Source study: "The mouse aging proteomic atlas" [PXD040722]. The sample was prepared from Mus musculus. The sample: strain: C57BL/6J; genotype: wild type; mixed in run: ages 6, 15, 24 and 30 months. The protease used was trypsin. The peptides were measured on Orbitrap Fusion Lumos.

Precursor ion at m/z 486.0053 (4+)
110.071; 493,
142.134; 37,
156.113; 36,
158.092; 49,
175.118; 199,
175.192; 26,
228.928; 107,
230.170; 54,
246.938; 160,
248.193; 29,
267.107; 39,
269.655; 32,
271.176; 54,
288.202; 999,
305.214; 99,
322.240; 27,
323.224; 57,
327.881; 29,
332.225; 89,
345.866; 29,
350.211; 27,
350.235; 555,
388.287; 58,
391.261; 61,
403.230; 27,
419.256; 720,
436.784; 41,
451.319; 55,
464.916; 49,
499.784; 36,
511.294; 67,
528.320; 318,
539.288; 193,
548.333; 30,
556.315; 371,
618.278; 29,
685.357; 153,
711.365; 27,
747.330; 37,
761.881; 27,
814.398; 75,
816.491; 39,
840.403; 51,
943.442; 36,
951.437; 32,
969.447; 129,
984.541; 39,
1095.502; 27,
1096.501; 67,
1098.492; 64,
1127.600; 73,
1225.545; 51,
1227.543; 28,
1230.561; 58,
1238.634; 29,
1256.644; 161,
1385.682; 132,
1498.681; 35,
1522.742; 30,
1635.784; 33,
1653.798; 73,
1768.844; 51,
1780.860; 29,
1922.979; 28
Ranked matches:
  (tmtpro)-NHEEEM(diox)K(tmtpro)DLR, probability 90%
Modifications: a TMTpro tag on the N-terminus, dioxidation on M6 and a TMTpro tag on K7; Formula: C68[13C]14H135N19[15N]4O28S; Mass error: +0.1 ppm; Matched intensity: 67%; Cleavages seen: 8 of 9; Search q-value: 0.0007; From protein: Keratin, type I cytoskeletal 10 (KRT10, P13645); Measured neutral mass: 1939.992 Da
Ion assignments:
* 110.071 = H immonium
* 158.092 = y1-NH3
* 175.118 = y1
* 267.107 = int. HE
* 269.655 = b2-H2O^2
* 271.176 = y2-NH3
* 288.202 = y2
* 305.214 = whole tag
* 391.261 = a1
* 403.230 = y3
* 419.256 = b1
* 499.784 = y5^2
* 528.320 = a2
* 539.288 = b2-NH3
* 548.333 = int. K(tmtpro)D
* 556.315 = b2
* 685.357 = b3
* 711.365 = int. M(diox)K(tmtpro)D
* 761.881 = y9^2
* 814.398 = b4
* 840.403 = int. EM(diox)K(tmtpro)D
* 943.442 = b5
* 1127.600 = y6
* 1238.634 = y7-H2O
* 1256.644 = y7
* 1385.682 = y8
* 1522.742 = y9
* 1635.784 = b8-H2O
* 1653.798 = b8